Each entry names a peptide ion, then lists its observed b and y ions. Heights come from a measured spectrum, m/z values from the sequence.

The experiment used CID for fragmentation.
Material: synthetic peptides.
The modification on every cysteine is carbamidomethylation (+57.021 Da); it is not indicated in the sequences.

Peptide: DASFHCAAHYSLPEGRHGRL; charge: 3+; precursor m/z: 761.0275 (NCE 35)
(274.103 2%) [b3+] (348.207 8%) [y6++] (461.254 6%) [y8++]
(482.283 4%) [y4+] (499.201 1%) [b9++] (517.796 2%) [y9++]
(558.231 8%) [b5+] (561.312 6%) [y10++] (580.733 2%) [b10++]
(624.249 4%) [b11++] (642.844 13%) [y11++] (680.791 1%) [b12++]
(695.406 5%) [y6+] (711.373 13%) [y12++] (718.261 13%) [b6+]
(729.317 2%) [b13++] (746.892 17%) [y13++] (782.411 40%) [y14++]
(789.298 3%) [b7+] (860.336 5%) [b8+] (862.426 100%) [y15++]
(900.400 3%) [b16++] (921.501 4%) [y8+] (930.955 69%) [y16++]
(968.929 2%) [b17++] (997.394 4%) [b9+] (1004.490 13%) [y17++]
(1048.006 7%) [y18++] (1160.458 1%) [b10+] (1360.574 1%) [b12+]
(1586.669 2%) [b14+]

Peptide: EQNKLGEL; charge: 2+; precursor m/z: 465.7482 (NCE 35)
(258.108 4%) [b2+] (261.145 12%) [y2+] (318.166 40%) [y3+]
(337.198 4%) [y6++] (372.151 12%) [b3+] (400.201 16%) [b7++]
(401.227 8%) [y7++] (431.250 96%) [y4+] (559.345 16%) [y5+]
(613.330 4%) [b5+] (673.388 28%) [y6+] (799.394 4%) [b7+]
(801.446 100%) [y7+]

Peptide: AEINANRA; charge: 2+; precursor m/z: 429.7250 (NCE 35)
(201.087 28%) [b2+] (246.156 2%) [y2+] (314.171 12%) [b3+]
(329.685 46%) [y6++] (360.199 14%) [y3+] (385.201 100%) [b7++]
(394.206 95%) [y7++] (499.251 12%) [b5+] (545.279 30%) [y5+]
(658.363 35%) [y6+] (769.395 4%) [b7+] (787.406 4%) [y7+]

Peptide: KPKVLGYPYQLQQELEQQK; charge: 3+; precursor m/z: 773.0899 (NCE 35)
(266.640 2%) [y4++] (275.171 5%) [y2+] (312.216 2%) [b6++]
(354.250 5%) [b3+] (387.703 5%) [y6++] (403.230 12%) [y3+]
(442.274 35%) [b8++] (451.733 7%) [y7++] (453.318 9%) [b4+]
(515.762 12%) [y8++] (523.805 7%) [b9++] (532.273 35%) [y4+]
(566.402 7%) [b5+] (572.304 21%) [y9++] (587.835 35%) [b10++]
(623.424 9%) [b6+] (636.333 23%) [y10++] (644.377 63%) [b11++]
(645.357 30%) [y5+] (708.406 84%) [b12++] (717.865 26%) [y11++]
(766.391 33%) [y12++] (786.487 35%) [b7+] (836.956 42%) [b14++]
(847.923 14%) [y13++] (876.434 9%) [y14++] (883.540 14%) [b8+]
(893.499 74%) [b15++] (902.458 49%) [y7+] (932.976 7%) [y15++]
(958.020 100%) [b16++] (1022.049 28%) [b17++] (1030.516 40%) [y8+]
(1046.603 21%) [b9+] (1086.078 28%) [b18++] (1095.084 12%) [y18++]
(1143.600 19%) [y9+] (1174.662 12%) [b10+] (1271.659 9%) [y10+]
(1287.746 12%) [b11+] (1415.805 5%) [b12+]

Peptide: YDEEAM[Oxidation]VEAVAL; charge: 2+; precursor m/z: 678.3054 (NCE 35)
(203.139 14%) [y2+] (279.098 2%) [b2+] (302.207 6%) [y3+]
(373.245 10%) [y4+] (408.140 2%) [b3+] (502.287 29%) [y5+]
(537.183 10%) [b4+] (601.356 29%) [y6+] (608.220 14%) [b5+]
(748.391 12%) [y7+] (755.255 31%) [b6+] (819.428 6%) [y8+]
(854.324 33%) [b7+] (948.471 2%) [y9+] (983.366 26%) [b8+]
(1054.403 27%) [b9+] (1153.472 100%) [b10+] (1224.509 18%) [b11+]

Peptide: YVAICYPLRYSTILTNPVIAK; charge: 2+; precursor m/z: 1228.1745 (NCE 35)
(447.260 2%) [b4+] (527.355 37%) [y5+] (535.334 2%) [y10++]
(578.850 2%) [y11++] (607.291 1%) [b5+] (641.398 16%) [y6+]
(650.331 3%) [b10++] (660.382 3%) [y12++] (738.433 1%) [y13++]
(742.446 14%) [y7+] (744.371 5%) [b12++] (770.354 7%) [b6+]
(800.913 5%) [b13++] (843.501 5%) [y15++] (855.530 37%) [y8+]
(857.455 8%) [b14++] (867.407 6%) [b7+] (907.979 6%) [b15++]
(925.033 7%) [y16++] (965.001 4%) [b16++] (968.614 10%) [y9+]
(980.491 2%) [b8+] (1005.048 14%) [y17++] (1013.527 15%) [b17++]
(1061.590 18%) [y18++] (1063.061 6%) [b18++] (1069.662 6%) [y10+]
(1097.109 31%) [y19++] (1119.603 6%) [b19++] (1136.592 23%) [b9+]
(1146.643 11%) [y20++] (1155.122 14%) [b20++] (1156.694 8%) [y11+]
(1299.655 12%) [b10+] (1319.757 8%) [y12+] (1386.688 17%) [b11+]
(1475.858 4%) [y13+] (1487.735 15%) [b12+] (1588.942 2%) [y14+]
(1600.819 100%) [b13+] (1685.995 14%) [y15+] (1713.903 47%) [b14+]
(1814.951 43%) [b15+] (1849.058 5%) [y16+] (1928.994 84%) [b16+]

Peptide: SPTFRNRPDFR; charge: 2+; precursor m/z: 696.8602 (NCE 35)
(322.187 100%) [y2+] (402.709 4%) [y6++] (430.230 4%) [b7++]
(437.214 2%) [y3+] (480.760 2%) [y7++] (534.267 17%) [y4+]
(536.270 52%) [b9++] (554.294 4%) [y8++] (589.309 8%) [b5+]
(604.818 4%) [y9++] (609.804 56%) [b10++] (653.344 12%) [y10++]
(690.368 15%) [y5+] (703.352 6%) [b6+] (804.411 4%) [y6+]
(859.453 17%) [b7+] (1071.533 81%) [b9+] (1218.601 19%) [b10+]

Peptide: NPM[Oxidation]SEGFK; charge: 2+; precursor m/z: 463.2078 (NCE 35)
(147.113 2%) [y1+] (212.103 4%) [b2+] (294.181 2%) [y2+]
(351.203 8%) [y3+] (357.660 7%) [y6++] (359.138 3%) [b3+]
(406.186 100%) [y7++] (446.170 48%) [b4+] (480.245 3%) [y4+]
(567.277 9%) [y5+] (575.213 1%) [b5+] (714.313 11%) [y6+]
(779.303 2%) [b7+] (811.365 1%) [y7+]

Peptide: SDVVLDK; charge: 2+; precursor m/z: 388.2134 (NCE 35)
(147.113 2%) [y1+] (203.066 43%) [b2+] (262.140 8%) [y2+]
(287.184 5%) [y5++] (302.135 29%) [b3+] (375.224 35%) [y3+]
(401.203 10%) [b4+] (474.292 61%) [y4+] (514.287 4%) [b5+]
(573.361 100%) [y5+] (629.314 3%) [b6+] (688.388 3%) [y6+]